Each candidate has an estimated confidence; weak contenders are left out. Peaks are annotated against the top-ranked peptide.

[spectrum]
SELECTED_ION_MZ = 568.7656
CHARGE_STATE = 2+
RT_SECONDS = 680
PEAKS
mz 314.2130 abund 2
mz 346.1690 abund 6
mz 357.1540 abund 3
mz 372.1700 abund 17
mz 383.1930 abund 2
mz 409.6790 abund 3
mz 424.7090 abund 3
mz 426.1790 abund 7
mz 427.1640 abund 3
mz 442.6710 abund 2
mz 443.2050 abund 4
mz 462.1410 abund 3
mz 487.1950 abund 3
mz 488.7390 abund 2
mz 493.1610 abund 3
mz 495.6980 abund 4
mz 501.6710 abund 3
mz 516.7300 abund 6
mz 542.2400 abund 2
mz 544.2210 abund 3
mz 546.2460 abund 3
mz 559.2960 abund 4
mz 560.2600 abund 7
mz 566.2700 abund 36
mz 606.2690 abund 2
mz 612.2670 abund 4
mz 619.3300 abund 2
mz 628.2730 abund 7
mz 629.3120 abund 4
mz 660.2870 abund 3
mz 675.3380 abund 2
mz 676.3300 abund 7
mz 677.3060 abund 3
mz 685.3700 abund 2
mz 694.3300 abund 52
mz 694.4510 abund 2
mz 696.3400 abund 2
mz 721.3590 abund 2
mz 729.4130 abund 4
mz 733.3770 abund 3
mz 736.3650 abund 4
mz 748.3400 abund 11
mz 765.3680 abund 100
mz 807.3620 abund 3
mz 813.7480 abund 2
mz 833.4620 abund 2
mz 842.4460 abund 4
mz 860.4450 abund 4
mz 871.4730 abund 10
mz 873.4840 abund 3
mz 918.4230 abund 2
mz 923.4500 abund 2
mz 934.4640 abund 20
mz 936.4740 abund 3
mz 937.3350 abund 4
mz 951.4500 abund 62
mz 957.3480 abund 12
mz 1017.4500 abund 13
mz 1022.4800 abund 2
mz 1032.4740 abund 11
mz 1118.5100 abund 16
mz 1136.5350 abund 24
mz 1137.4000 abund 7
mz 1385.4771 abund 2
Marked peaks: 566.2700 y5; 694.3300 y6 +Q; 765.3680 y7 +A; 383.1930 y7++; 951.4500 y8 +W; 1022.4800 y9 +A; 372.1700 b3 +NAW; 443.2050 b4 +A; 677.3060 y6-NH3; 748.3400 y7-NH3; 426.1790 b4-NH3; 560.2600 prec-NH3++; 1136.5350 prec
Peptide candidates: {"NAWAQGYGNR": "very strong, 99%"}
PTMs: none; Molecular formula: C49H69N17O15; Calculated mass: 1135.5159 Da; Error: +0.7 ppm; Bonds covered: 5 of 9; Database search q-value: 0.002; Taxon: Phytophthora nicotianae; Peptide ends: one end was not made by the enzyme; Order taken from the database: G6-R10

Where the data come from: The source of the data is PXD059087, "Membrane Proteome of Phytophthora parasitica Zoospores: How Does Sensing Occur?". Sample: Phytophthora nicotianae. Recorded for this sample: material: zoospore flagella membrane fraction; time: zoospore stage; medium: V8 liquid medium, then 2% water agar for 7 days, zoospores released in water; extract: membrane-enriched (Mem-PER), SDS-PAGE gel band in-gel tryptic digest. The digestion used trypsin. Instrument of acquisition: timsTOF Pro.